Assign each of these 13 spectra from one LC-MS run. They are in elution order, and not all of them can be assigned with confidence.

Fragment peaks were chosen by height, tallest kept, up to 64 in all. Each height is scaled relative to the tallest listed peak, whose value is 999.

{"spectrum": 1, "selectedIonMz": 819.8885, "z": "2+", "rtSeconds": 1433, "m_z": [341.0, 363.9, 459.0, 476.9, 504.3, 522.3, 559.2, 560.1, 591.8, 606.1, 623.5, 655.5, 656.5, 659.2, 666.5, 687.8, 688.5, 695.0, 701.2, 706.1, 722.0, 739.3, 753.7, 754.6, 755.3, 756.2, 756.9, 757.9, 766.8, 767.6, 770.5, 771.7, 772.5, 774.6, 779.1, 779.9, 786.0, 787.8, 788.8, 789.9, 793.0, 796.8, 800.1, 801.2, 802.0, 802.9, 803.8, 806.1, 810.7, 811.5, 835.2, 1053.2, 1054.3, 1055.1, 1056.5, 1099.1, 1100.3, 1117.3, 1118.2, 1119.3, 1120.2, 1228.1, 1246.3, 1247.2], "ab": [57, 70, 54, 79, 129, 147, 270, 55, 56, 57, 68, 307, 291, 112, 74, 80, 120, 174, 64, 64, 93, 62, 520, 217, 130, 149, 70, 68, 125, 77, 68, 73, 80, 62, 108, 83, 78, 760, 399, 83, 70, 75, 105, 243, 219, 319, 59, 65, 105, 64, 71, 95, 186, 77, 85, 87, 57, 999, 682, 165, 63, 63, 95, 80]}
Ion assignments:
1117.3,y10
559.2,y10(2+)
695.0,y13(2+)
522.3,b5
504.3,b5-H2O
659.2,y12(2+) or b7-NH3
810.7,precursor-H2O(2+)
1118.2,y10+i
Proposed sequence: YSAAEPGEEVSM(ox)KPK
P(correct): 0.90
Calculated mass: 1637.7607 Da

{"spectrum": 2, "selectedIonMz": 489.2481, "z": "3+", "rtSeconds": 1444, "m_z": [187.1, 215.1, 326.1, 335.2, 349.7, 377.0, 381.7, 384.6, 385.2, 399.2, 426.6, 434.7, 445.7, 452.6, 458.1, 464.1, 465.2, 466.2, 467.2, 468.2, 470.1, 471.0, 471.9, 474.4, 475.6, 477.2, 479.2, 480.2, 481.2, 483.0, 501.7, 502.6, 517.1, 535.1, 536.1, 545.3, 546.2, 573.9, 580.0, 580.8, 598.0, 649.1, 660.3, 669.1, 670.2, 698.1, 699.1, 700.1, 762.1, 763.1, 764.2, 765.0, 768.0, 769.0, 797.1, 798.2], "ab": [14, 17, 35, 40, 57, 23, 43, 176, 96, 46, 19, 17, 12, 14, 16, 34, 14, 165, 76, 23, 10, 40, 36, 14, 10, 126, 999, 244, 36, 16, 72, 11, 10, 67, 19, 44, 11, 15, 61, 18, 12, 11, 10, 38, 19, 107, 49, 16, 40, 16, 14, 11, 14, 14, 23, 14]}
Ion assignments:
377.0,y3
464.1,y4
535.1,y5
698.1,y6
349.7,y6(2+)
797.1,y7
399.2,y7(2+)
669.1,b7
335.2,b7(2+)
384.6,b8(2+)
466.2,b9(2+)
501.7,b10(2+)
545.3,b11(2+)
479.2,b5-H2O
326.1,b7-H2O(2+)
465.2,y4+i
480.2,b5-H2O+i
536.1,y5+i
670.2,b7+i
699.1,y6+i
798.2,y7+i
Proposed sequence: RPGDATAVYASTEK
P(correct): 0.99
Calculated mass: 1464.7209 Da

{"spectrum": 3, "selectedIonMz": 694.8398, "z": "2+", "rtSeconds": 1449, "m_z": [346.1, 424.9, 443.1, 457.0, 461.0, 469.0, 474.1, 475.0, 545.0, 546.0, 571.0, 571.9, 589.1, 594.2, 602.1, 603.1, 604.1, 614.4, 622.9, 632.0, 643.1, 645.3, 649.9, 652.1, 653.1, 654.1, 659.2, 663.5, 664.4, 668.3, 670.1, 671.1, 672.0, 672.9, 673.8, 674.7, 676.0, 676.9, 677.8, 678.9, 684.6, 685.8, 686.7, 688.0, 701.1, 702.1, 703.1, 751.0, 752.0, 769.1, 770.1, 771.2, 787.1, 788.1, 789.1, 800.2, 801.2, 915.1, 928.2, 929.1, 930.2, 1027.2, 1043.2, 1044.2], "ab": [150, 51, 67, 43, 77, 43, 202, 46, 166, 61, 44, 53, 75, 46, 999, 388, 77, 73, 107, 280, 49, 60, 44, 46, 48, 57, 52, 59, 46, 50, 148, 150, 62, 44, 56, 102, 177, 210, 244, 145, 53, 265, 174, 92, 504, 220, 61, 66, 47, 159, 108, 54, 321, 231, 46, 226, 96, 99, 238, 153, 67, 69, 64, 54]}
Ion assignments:
346.1,y3
474.1,y4
545.0,y5
602.1,y6
701.1,y7
800.2,y8
928.2,y9
1027.2,y10
622.9,y12(2+)
461.0,b5
589.1,b6
688.0,b7
787.1,b8
915.1,b10
1043.2,b11
457.0,y4-NH3
443.1,b5-H2O
571.0,b6-H2O
571.9,b6-NH3
670.1,b7-H2O
671.1,b7-NH3
769.1,b8-H2O
685.8,precursor-H2O(2+)
475.0,y4+i
546.0,y5+i
603.1,y6+i
672.0,b7-NH3+i
702.1,y7+i
801.2,y8+i
929.1,y9+i
1044.2,b11+i
Proposed sequence: GSGC(cam)VQVVGAQGNR
P(correct): 0.99
Calculated mass: 1387.6626 Da

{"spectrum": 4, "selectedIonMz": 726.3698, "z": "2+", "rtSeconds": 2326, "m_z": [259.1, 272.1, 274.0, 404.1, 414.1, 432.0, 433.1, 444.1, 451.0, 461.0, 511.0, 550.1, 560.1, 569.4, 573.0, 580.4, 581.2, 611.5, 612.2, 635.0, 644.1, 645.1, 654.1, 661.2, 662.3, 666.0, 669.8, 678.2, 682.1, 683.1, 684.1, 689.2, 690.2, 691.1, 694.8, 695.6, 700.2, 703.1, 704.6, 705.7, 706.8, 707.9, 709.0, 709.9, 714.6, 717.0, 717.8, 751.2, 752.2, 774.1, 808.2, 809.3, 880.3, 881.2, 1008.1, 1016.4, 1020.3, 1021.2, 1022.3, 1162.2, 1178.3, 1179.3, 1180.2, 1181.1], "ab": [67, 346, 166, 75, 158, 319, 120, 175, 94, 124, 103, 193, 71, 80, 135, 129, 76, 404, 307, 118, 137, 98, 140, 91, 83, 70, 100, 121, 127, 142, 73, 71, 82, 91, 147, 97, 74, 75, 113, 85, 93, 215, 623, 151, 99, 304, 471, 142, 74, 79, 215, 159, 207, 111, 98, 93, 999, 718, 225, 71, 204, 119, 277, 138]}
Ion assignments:
272.1,y2
444.1,y4
654.1,y6
751.2,y7
808.2,y8
1020.3,y10
1178.3,y12
669.8,y13(2+)
274.0,b2
432.0,b4
644.1,b6
1008.1,b10
1180.2,b12
414.1,b4-H2O
511.0,b5-H2O
683.1,b7-H2O
1162.2,b12-H2O
404.1,a4
717.0,precursor-H2O(2+)
433.1,b4+i
684.1,b7-H2O+i
752.2,y7+i
1021.2,y10+i
1179.3,y12+i
1181.1,b12+i
Proposed sequence: IC(cam)GTPDGPPITAPR
P(correct): 0.99
Calculated mass: 1450.7238 Da

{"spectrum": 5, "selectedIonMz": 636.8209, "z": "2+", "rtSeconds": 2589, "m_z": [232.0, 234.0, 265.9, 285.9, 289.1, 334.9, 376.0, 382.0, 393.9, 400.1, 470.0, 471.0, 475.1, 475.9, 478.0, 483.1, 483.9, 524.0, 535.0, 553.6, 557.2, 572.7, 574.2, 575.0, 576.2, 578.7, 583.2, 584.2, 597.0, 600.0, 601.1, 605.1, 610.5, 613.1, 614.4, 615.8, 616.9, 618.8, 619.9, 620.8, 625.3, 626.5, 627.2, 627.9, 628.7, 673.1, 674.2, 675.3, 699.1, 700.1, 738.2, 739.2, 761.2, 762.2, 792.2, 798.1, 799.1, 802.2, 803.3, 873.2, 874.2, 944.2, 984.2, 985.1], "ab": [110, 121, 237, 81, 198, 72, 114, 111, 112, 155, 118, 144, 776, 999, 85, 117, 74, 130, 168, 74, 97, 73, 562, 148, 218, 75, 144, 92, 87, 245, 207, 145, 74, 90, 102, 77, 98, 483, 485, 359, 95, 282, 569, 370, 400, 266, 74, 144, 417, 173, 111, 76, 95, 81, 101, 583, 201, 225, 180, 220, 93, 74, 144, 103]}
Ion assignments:
289.1,y2
475.1,y3
574.2,y4
673.1,y5
802.2,y6
873.2,y7
944.2,y8
400.1,b5
471.0,b6
600.0,b7
699.1,b8
798.1,b9
984.2,b10
382.0,b5-H2O
627.9,precursor-H2O(2+)
575.0,y4+i
674.2,y5+i
700.1,b8+i
799.1,b9+i
874.2,y7+i
985.1,b10+i
Proposed sequence: AAADAAEVVWNR
P(correct): 0.99
Calculated mass: 1271.6258 Da

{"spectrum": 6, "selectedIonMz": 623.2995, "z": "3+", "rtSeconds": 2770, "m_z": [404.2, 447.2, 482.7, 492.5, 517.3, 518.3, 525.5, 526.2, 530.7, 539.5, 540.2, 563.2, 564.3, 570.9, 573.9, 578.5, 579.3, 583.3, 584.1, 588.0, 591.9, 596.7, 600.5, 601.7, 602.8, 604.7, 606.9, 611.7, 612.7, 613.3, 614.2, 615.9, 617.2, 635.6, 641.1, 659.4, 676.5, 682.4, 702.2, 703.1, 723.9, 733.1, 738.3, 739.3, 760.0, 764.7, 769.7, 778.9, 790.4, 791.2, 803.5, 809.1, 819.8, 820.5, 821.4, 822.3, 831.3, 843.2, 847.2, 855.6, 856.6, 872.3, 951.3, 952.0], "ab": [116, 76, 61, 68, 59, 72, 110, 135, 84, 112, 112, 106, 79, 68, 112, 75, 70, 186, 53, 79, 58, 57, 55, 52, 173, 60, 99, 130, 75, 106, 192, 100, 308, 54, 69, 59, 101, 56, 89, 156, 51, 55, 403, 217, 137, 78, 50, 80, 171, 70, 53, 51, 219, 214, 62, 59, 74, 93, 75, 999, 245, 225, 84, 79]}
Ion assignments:
404.2,y4
517.3,y5
790.4,y8
602.8,y11(2+)
659.4,y12(2+)
738.3,y14(2+)
819.8,y15(2+)
855.6,y16(2+)
540.2,b10(2+)
583.3,b11(2+)
676.5,b13(2+)
703.1,y13(2+) or y7
617.2,precursor-H2O(3+)
Proposed sequence: SAAYASLHNYSDALADAK
P(correct): 0.99
Calculated mass: 1866.8748 Da

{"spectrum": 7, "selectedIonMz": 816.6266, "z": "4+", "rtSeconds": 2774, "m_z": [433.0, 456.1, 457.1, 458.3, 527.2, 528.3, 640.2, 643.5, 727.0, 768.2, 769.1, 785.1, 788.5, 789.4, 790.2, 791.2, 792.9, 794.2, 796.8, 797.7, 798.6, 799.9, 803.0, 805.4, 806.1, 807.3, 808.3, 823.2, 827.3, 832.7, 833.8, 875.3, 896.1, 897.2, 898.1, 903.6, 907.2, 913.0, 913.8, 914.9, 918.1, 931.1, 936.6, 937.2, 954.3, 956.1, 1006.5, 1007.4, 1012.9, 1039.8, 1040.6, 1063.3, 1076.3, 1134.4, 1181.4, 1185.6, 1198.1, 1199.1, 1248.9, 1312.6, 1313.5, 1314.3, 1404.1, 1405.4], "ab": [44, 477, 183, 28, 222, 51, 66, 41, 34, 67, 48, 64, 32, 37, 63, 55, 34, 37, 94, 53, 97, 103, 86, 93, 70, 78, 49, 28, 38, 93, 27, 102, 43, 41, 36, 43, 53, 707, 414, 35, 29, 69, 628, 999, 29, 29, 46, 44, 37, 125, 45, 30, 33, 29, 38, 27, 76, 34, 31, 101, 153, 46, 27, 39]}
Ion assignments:
456.1,y4
527.2,y5
640.2,y6
768.2,y7
827.3,y16(2+)
954.3,b17(2+)
1076.3,b19(2+)
832.7,b23(3+)
1312.6,b24(2+)
875.3,b24(3+)
913.0,b25(3+)
936.6,b26(3+)
1039.8,b29(3+)
796.8,b14-H2O(2+)
803.0,b22-H2O(3+)
457.1,y4+i
528.3,y5+i
Proposed sequence: (ac)-ASTDPEHREEEESAPAEDEDTGAQIAPIVK
P(correct): 0.90
Calculated mass: 3262.4750 Da

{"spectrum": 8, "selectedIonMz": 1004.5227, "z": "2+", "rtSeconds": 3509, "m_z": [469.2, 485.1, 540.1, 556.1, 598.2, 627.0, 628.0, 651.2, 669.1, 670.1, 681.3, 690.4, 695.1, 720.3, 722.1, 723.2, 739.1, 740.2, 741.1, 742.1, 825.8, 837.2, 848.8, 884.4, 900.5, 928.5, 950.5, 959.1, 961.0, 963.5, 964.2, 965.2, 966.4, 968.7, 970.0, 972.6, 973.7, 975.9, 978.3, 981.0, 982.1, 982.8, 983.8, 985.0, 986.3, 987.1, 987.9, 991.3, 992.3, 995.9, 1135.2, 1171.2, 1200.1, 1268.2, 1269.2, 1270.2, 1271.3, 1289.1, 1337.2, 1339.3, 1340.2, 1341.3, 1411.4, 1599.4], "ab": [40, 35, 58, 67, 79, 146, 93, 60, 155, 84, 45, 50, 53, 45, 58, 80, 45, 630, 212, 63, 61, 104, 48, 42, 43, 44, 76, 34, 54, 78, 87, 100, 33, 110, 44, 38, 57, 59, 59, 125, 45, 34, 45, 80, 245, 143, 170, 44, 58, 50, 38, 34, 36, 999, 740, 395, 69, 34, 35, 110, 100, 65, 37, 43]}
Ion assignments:
720.3,y6
1268.2,y12
1339.3,y13
598.2,b7
669.1,b8
740.2,b9
837.2,b10
651.2,b8-H2O
722.1,b9-H2O
670.1,b8+i
741.1,b9+i
1269.2,y12+i
1340.2,y13+i
Proposed sequence: EAAIAAAAAPPPADAPTIFDK
P(correct): 0.90
Calculated mass: 2007.0313 Da

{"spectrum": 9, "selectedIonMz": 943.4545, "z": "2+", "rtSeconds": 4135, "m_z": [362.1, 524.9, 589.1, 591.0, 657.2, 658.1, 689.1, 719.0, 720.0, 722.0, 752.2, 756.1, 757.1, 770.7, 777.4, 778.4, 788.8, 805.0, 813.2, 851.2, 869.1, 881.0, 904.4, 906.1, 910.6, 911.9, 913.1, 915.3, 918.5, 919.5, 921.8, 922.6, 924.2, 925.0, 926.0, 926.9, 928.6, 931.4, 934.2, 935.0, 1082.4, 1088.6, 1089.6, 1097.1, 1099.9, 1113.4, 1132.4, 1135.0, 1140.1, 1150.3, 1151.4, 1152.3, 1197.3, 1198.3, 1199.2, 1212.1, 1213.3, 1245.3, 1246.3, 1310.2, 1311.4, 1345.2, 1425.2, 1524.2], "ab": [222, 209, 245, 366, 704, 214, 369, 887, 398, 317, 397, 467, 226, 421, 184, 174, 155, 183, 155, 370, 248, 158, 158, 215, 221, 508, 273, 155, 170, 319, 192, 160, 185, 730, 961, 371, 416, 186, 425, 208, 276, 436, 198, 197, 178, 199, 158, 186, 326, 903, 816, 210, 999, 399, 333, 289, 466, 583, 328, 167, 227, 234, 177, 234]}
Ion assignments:
589.1,y6
752.2,y7
851.2,y8
1140.1,y10
1197.3,y11
1310.2,y12
813.2,y15(2+)
689.1,b6
906.1,b8
362.1,y4 or a3
934.2,precursor-H2O(2+)
1198.3,y11+i
Proposed sequence: LFEADIGC(cam)EVYNLGTGK
P(correct): 0.99
Calculated mass: 1884.8928 Da

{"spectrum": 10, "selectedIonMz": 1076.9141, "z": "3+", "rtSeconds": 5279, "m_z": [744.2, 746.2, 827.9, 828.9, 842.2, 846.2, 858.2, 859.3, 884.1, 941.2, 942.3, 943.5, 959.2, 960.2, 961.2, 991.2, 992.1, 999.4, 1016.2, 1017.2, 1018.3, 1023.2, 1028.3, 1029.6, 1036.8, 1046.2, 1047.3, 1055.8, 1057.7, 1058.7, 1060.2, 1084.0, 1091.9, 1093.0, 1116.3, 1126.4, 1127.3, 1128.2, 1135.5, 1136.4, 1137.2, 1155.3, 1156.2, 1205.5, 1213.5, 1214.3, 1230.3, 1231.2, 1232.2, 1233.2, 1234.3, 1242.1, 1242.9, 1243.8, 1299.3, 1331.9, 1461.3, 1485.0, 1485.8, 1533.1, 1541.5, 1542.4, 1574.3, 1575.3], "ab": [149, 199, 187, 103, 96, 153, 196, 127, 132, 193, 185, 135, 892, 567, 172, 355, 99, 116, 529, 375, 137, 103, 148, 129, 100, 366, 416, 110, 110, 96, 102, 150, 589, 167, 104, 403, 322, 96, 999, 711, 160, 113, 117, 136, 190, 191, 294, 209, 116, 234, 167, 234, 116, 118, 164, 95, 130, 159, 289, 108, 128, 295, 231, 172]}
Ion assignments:
744.2,y6
858.2,y7
1016.2,y9
1230.3,y11
827.9,y15(2+)
1091.9,y20(2+)
1213.5,y23(2+)
1242.1,y24(2+)
746.2,b7
1046.2,b11
1057.7,b21(2+)
1485.0,b29(2+)
1541.5,b30(2+)
842.2,b9-H2O
1028.3,b11-H2O
959.2,y8 or b10
1126.4,b23-H2O(2+) or y21-H2O(2+)
1135.5,y21(2+) or b23(2+)
859.3,y7+i
1017.2,y9+i
1231.2,y11+i
Proposed sequence: LALYTALGGVSPSAC(cam)LPITIDVGTNNEQLLK
P(correct): 0.90
Calculated mass: 3227.7112 Da

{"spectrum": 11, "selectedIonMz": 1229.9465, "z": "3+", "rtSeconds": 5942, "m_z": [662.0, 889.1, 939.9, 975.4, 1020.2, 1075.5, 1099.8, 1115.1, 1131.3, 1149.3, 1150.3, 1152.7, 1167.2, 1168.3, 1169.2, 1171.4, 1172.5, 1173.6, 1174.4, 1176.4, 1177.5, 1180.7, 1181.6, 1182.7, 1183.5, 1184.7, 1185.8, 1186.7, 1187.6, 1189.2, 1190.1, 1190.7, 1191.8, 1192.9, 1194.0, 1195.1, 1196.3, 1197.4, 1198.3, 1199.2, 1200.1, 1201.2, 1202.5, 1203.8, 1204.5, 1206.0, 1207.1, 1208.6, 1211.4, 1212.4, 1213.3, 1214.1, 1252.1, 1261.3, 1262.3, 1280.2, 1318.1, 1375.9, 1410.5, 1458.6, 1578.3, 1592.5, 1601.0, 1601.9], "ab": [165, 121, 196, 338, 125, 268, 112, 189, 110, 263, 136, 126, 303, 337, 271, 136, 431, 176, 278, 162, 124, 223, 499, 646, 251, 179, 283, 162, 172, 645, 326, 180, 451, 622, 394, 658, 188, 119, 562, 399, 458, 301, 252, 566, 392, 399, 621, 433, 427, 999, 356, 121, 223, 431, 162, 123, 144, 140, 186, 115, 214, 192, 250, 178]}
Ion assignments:
939.9,y18(2+)
975.4,y19(2+)
1075.5,y21(2+)
1261.3,y25(2+)
1318.1,y26(2+)
1601.0,y31(2+)
1578.3,b32(2+)
1211.4,b25-H2O(2+)
Proposed sequence: STADIPWVALIGQSVSIATAQSGNAGSENSLETAWR
P(correct): 0.90
Calculated mass: 3686.8176 Da

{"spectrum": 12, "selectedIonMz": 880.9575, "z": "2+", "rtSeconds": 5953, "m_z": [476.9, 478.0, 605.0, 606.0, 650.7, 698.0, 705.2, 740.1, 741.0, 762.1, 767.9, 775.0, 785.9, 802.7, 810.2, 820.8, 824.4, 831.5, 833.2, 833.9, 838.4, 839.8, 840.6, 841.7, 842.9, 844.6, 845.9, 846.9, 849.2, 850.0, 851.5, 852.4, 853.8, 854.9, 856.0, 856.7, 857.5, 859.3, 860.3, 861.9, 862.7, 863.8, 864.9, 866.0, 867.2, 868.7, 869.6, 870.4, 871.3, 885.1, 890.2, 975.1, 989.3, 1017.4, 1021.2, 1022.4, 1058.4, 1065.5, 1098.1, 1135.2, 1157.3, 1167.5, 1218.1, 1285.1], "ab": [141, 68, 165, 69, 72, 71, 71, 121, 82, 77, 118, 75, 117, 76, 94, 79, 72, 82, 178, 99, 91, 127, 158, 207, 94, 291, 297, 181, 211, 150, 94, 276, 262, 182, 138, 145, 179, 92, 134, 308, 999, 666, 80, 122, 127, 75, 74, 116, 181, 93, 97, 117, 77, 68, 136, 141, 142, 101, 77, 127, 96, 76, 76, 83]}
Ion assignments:
476.9,y4
605.0,y5
775.0,y7
890.2,y8
1021.2,y9
767.9,y13(2+)
824.4,y14(2+)
740.1,b6
871.3,b7
606.0,y5+i
Proposed sequence: LLWDVIMDAVQWSGK
P(correct): 0.70
Other candidates: LLWDVLMDAVQWSGK [0.20]
Leucine and isoleucine cannot be told apart here.

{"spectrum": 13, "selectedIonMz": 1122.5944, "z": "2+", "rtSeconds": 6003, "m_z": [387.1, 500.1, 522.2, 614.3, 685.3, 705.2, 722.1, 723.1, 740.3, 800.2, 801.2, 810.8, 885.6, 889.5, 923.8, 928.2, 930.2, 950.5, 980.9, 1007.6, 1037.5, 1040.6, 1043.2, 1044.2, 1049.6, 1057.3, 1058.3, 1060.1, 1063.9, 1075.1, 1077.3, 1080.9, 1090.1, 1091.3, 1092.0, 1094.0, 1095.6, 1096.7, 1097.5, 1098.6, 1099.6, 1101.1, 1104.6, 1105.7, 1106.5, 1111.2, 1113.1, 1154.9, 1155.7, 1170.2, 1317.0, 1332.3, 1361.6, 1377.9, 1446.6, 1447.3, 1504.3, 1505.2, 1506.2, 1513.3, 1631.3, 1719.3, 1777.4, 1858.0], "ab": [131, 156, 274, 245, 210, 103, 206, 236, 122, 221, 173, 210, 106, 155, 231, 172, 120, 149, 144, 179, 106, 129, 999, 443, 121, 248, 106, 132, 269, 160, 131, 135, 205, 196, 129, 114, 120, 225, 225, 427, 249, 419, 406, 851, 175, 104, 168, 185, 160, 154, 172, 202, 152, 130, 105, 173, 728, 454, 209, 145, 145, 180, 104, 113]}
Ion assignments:
387.1,y3
500.1,y4
614.3,y5
800.2,y6
928.2,y7
1057.3,y8
1332.3,y10
1447.3,y11
923.8,y15(2+)
1094.0,y18(2+)
740.3,b7
722.1,b7-H2O
723.1,b7-NH3
1058.3,y8+i
Proposed sequence: GNLLQTIGDQFEQWNLLVR
P(correct): 0.75
Other candidates: GNLLQTIGDQFEQWNILVR [0.20]
Leucine and isoleucine cannot be told apart here.

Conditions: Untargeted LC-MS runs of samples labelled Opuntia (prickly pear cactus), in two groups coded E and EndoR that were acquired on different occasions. Enzymatic digestion was performed using trypsin. Ions fragmented via CID. Expect fragment mass errors of up to 0.5 m/z.